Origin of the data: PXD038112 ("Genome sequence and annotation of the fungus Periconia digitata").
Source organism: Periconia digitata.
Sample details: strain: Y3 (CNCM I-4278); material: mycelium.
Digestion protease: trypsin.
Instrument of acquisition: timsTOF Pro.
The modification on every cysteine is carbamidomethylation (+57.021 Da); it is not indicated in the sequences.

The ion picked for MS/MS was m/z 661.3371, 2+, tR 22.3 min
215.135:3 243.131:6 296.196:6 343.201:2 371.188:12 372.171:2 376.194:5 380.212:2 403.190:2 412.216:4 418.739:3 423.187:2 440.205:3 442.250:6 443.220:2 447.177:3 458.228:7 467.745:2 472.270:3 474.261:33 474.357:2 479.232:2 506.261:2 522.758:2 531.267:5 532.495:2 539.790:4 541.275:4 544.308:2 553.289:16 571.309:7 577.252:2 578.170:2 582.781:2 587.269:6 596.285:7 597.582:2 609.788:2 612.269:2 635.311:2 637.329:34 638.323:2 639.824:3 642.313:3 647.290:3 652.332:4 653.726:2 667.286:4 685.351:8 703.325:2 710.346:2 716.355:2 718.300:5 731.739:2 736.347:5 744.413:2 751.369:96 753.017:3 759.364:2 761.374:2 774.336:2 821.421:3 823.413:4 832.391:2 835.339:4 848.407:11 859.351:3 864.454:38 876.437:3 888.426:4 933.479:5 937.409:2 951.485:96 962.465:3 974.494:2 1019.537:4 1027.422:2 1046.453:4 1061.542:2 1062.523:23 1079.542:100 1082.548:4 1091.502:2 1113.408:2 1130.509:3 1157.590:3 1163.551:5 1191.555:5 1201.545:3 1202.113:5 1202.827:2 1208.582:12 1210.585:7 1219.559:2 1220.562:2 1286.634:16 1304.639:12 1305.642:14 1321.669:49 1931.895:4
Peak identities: y_4 474.261; y_5 +Y 637.329; y_6 +N 751.369; y_6(2+) 376.194; y_7 +L 864.454; y_8 +S 951.485; y_9 +Q 1079.542; y_10 +E 1208.582; b_2 +LE 243.131; b_3 +Q 371.188; b_4 +S 458.228; b_5 +L 571.309; b_6 +N 685.351; b_7 +Y 848.407; y_8-H2O 933.479; y_9-H2O 1061.542; y_9-NH3 1062.523; y_9-H2O(2+) 531.267; y_10-NH3 1191.555; y_10-NH3(2+) 596.285; b_4-H2O 440.205; b_5-H2O 553.289; b_8-NH3 888.426; b_10-NH3 1130.509; a_2 215.135; a_3 343.201; precursor-H2O(2+) 652.332; precursor 1321.669; internal QSLN 443.220
Best match: LEQSLNYGLER (confident)
PTMs: none | Calculated monoisotopic mass: 1320.6674 Da | Precursor mass error: -5.8 ppm | Bonds covered: 7 of 10 | Protein match: Coatomer subunit beta' (PDIGIT_LOCUS10236, A0A9W4XML4) | Position in protein: 262-272 | Species: Periconia digitata | Observed mass: 1320.660 Da | Order not fixed by the main ion series: G8-R11